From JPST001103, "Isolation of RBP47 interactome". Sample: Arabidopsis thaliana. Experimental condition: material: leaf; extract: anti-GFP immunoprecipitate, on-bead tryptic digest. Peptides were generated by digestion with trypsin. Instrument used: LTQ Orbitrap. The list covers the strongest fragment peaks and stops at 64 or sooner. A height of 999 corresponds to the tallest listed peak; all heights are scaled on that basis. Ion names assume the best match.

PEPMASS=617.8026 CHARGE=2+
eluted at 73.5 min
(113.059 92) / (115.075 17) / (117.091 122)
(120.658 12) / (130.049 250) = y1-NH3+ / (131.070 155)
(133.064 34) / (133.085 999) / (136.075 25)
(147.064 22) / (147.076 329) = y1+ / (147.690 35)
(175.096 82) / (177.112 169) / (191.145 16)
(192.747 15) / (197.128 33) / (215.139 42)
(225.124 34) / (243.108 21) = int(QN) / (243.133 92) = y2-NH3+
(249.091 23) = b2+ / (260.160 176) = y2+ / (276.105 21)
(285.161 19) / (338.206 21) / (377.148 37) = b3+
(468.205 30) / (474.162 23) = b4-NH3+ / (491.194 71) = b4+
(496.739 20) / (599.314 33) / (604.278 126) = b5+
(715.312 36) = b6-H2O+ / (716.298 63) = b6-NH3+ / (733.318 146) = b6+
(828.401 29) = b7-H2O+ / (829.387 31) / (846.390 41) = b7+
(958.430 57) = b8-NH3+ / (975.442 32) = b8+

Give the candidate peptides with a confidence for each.
TM[Oxidation]QNLEIELQ
Probability: 99%

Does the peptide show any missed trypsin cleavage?
No missed sites.

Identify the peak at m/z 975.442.
Peak at m/z 975.442, assigned b8+: the first 8 residues (TMQNLEIE), charge 1+.